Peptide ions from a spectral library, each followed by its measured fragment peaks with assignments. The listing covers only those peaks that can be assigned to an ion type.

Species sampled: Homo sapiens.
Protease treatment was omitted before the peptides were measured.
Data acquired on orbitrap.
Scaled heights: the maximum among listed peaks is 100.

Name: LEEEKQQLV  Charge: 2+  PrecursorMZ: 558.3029
84.045 (8.92%) imm. E-H2O
84.082 (24.51%) imm. K-NH3
86.097 (100.00%) imm. L/I
101.072 (9.99%) imm. Q
102.056 (9.27%) imm. E
118.087 (10.57%) y1
215.139 (39.14%) a2
231.171 (7.23%) y2
243.134 (29.30%) b2
739.368 (7.62%) b6-H2O
757.371 (8.01%) b6
856.436 (4.36%) y7-NH3
867.427 (2.67%) b7-H2O
868.410 (7.23%) b7-NH3
873.473 (16.70%) y7
885.432 (13.38%) b7
Estimated confidence: 99%